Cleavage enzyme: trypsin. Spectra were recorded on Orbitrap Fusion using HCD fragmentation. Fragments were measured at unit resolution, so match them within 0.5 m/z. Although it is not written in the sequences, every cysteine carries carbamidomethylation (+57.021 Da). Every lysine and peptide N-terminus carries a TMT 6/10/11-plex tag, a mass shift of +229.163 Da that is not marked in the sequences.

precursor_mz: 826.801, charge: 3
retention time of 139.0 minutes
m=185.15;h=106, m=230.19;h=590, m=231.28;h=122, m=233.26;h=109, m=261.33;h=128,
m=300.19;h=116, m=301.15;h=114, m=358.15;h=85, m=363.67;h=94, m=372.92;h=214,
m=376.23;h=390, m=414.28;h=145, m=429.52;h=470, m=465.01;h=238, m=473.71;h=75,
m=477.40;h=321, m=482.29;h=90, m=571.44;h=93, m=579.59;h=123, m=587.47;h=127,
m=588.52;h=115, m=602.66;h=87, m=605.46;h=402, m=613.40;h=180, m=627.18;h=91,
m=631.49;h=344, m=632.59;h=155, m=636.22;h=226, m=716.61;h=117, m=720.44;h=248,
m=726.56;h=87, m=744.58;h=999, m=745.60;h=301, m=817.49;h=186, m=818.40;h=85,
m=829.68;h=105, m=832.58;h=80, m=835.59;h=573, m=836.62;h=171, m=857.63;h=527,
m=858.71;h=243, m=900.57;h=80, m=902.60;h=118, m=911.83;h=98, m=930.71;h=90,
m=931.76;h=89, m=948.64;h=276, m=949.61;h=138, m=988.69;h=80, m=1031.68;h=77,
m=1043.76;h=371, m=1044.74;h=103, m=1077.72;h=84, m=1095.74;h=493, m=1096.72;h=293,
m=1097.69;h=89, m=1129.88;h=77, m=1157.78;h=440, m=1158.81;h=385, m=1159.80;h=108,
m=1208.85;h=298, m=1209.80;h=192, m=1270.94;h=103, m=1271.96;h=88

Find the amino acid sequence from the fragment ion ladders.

The precursor ion at m/z 826.801 carries charge 3+, so its neutral mass is 2477.381 Da.

y ions in order from the C-terminus, measured from water plus a proton (19.018):
y1 376.23: +357.21 = K(+229.16)
y2 477.40: +101.17 = T
y3 605.46: +128.06 = Q
y4 720.44: +114.98 = D
y5 835.59: +115.15 = a gap consistent with D
y6 948.64: +113.05 = L/I
y7 1095.74: +147.10 = F
y8 1208.85: +113.11 = L/I
Gap from the last y ion to MH+: 1269.54 = a gap that this step does not resolve

b ions: N-terminus first, starting mass one proton (1.007):
b 631.49: +630.48 = a gap that this step does not resolve
b 744.58: +113.09 = L/I
b 857.63: +113.05 = L/I
b 1043.76: +186.13 = perhaps W, or A + D, or E + G, or S + V (order unknown)
b 1157.78: +114.02 = N
b 1270.94: +113.16 = L/I

The steps fix <630.48>LL<186.13>NLLFL<115.15>DQTK, where a mass stands for residues that they leave open. Mass does not tell L from I, so L stands for either.

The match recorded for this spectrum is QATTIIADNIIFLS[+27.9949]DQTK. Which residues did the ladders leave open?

[+229.1629]-QATT accounts for the 630.48 gap (calc. 630.354).
AD accounts for the 186.13 gap (calc. 186.064).
S[+27.9949] accounts for the 115.15 gap (calc. 115.027).
Peptide mass: 2477.378 Da (calculated).

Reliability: 90%
Marked peaks: y(1)+ = 376.23 | b(2)+ or b(6)++ = 429.52 | y(2)+ = 477.40 | b(9)++ = 579.59 | y(3)-H2O+ = 587.47 | y(3)+ = 605.46 | b(4)-H2O+ = 613.40 | b(10)-H2O++ = 627.18 | b(4)+ = 631.49 | b(4)+ 13C = 632.59 | b(10)++ = 636.22 | a(5)+ = 716.61 | y(4)+ = 720.44 | b(5)-H2O+ = 726.56 | b(5)+ = 744.58 | b(5)+ 13C = 745.60 | a(6)+ = 829.68 | y(5)+ = 835.59 | y(5)+ 13C = 836.62 | b(6)+ = 857.63 | b(6)+ 13C = 858.71 | a(7)+ = 900.57 | y(6)-H2O+ = 930.71 | y(6)+ = 948.64 | y(6)+ 13C = 949.61 | b(8)+ = 1043.76 | b(8)+ 13C = 1044.74 | y(7)-H2O+ = 1077.72 | y(7)+ = 1095.74 | y(7)+ 13C = 1096.72 | b(9)+ = 1157.78 | b(9)+ 13C = 1158.81 | y(8)+ = 1208.85 | y(8)+ 13C = 1209.80 | b(10)+ = 1270.94 | b(10)+ 13C = 1271.96